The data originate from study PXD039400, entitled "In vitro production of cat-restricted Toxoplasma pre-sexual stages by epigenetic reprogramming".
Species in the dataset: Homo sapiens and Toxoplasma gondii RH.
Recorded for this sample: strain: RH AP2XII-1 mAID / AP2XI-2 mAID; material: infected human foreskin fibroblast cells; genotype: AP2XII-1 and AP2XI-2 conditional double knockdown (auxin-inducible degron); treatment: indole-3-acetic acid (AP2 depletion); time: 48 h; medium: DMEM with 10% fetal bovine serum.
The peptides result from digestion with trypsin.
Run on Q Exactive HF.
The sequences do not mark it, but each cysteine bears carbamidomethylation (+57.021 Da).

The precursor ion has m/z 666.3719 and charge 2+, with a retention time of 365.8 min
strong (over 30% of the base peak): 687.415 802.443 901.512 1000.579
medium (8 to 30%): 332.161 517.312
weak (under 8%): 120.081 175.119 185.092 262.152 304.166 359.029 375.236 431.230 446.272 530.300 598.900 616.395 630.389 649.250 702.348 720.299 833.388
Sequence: [Acetyl]-AAFVVDGLAALSR
Match confidence: very high, 99%
Other contenders: none
Intensity explained: 96%
Backbone bonds with an ion: 11 of 12
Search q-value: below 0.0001
Order not shown by the fragments: A1-A2
Fragment matches: immonium F 120.081; y1 175.119; b2 185.092; y2 262.152; a3 304.166; b3 332.161; y3 375.236; b4 431.230; y4 446.272; y5 517.312; b5 530.300; y6 630.389; y7 687.415; b7 702.348; y8 802.443; y9 901.512; y10 1000.579